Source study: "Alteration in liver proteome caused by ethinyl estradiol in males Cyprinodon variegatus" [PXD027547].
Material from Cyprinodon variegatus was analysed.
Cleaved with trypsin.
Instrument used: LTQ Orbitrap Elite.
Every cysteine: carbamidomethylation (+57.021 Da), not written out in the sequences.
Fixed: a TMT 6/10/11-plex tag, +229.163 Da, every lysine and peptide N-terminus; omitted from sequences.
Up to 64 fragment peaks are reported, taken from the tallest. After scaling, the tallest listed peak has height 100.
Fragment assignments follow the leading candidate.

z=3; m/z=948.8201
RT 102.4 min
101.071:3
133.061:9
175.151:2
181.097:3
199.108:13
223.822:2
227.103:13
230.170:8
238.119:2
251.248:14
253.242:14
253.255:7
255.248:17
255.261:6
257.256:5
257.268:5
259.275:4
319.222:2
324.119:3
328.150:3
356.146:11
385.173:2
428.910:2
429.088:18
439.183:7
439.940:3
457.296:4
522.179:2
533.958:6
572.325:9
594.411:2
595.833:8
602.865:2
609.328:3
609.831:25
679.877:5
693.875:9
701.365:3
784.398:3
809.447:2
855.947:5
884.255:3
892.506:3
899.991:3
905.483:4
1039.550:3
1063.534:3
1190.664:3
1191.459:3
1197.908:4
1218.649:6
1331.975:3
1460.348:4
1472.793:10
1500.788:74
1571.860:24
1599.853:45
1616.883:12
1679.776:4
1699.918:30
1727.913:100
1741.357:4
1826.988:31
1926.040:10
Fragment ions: 133.061 y1 | 457.296 b3 | 572.325 b4 | 701.365 b5 | 1218.649 b7 | 609.831 b7²⁺ | 693.875 b9²⁺ | 1500.788 b10 | 1599.853 b11 | 1727.913 b12 | 1826.988 b13 | 1926.040 b14 | 1063.534 y18-H2O²⁺ | 855.947 b12-NH3²⁺ | 905.483 b13-NH3²⁺ | 1190.664 a7 | 1472.793 a10 | 1571.860 a11 | 1699.918 a12 | 181.097 int TP-H2O | 199.108 int TP | 227.103 int PE | 328.150 int TPE | 356.146 int PEE | 385.173 int GTPE | 101.071 imm(Q) | 230.170 intact tag
Top hit: GAVDECKPANVQVVTGTPEETAN
Reliability: 99%
Elemental formula: C114[13C]8H200N30[15N]2O43S; Calculated mass: 2843.4377 Da; Error: +0.3 ppm; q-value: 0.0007; Taxon: Cyprinodon variegatus; Precursor neutral mass: 2843.438 Da; Cleavage: one end was not made by the enzyme; Stretches of unproven order: G1-V3, C6-K7, P8-A9, T15-A22